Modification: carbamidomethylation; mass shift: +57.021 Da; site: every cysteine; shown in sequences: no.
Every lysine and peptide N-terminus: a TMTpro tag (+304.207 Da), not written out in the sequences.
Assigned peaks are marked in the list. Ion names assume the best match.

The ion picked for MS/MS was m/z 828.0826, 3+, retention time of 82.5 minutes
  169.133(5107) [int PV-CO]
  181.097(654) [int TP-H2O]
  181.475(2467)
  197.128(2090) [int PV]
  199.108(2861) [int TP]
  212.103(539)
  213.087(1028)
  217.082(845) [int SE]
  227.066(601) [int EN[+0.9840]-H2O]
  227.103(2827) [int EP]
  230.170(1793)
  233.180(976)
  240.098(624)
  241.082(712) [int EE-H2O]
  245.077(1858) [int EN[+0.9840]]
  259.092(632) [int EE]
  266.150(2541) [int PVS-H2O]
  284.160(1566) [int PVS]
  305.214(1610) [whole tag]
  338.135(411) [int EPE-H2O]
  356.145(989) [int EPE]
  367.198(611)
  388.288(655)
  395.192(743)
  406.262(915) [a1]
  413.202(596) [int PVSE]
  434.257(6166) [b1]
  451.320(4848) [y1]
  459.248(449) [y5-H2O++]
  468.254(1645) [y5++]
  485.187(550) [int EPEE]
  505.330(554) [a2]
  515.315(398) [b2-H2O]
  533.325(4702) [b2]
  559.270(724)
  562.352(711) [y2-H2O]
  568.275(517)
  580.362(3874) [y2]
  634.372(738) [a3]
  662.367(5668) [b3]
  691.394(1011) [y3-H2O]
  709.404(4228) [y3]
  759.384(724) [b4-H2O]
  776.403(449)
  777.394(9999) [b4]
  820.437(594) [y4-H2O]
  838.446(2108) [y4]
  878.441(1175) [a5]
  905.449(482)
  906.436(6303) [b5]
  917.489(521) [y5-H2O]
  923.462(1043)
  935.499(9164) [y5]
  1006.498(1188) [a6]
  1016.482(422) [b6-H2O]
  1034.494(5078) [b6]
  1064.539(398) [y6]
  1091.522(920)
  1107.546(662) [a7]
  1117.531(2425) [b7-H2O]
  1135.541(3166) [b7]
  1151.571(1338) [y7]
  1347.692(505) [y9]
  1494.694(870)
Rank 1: EVEN[+0.9840]EQTPVSEPEEEK
Assignment confidence: secure, 98%
Competing matches: none
Mass error: +0.2 ppm
Intensity explained: 88%
Bonds covered: 14 of 15
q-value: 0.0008
From protein: Band 4.1-like protein 2 (Epb41l2, O70318)
Location: 29-44
Neutral mass: 2481.226 Da
Order not shown by the fragments: P8-V9

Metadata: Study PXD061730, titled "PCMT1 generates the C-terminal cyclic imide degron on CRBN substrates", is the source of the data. The study covers Homo sapiens and Mus musculus. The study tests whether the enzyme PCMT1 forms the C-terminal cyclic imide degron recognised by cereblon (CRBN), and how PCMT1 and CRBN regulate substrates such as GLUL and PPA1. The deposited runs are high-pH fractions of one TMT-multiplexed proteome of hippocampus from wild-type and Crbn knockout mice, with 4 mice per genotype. Recorded for this sample: run type: fraction series; material: hippocampus; tmt channels: wild type and Crbn knockout mice (4 each); fraction: 10. Digestion protease: trypsin. Tandem mass spectra were obtained on Orbitrap Eclipse by means of HCD fragmentation.